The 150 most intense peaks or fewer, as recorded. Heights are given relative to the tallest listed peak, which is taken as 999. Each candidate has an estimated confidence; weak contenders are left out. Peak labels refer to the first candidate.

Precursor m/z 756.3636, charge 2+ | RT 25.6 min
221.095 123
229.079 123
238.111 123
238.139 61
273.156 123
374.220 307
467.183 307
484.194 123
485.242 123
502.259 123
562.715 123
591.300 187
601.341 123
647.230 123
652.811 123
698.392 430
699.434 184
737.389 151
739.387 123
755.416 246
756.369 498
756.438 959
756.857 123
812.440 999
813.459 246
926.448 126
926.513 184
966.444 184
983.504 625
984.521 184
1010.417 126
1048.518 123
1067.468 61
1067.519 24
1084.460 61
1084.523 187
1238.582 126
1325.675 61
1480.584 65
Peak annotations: y4+ (374.22) | y6-NH3+ (485.24) | y14++ (591.30) | y7+ (601.34) | y8+ (698.39) | y10+ (812.44) | y12+ (983.50) | b13+ (1067.47) | y13-NH3+ (1067.52) | y16+ (1325.68)
Rank 1: GESGPTGNGGPVGAAGAR (fairly high, 90%)
Mods: none
Chemical formula: C60H98N22O24
Monoisotopic mass: 1510.7124 Da
Share of listed intensity explained: 35%
Cleavages seen: 8 of 17
Residues whose order the peaks leave open: G1-E2, S3-G4, P5-T6, G7-N8, V12-G13, A15-R18

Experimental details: The sample originates from Oncorhynchus mykiss. Sample details: material: posterior intestinal mucosa; treatment: mock exposure (sterile tryptic soya broth); time: 3 days post exposure; extract: FASP tryptic digest. Protease used: trypsin. Analysis was carried out on TripleTOF 5600.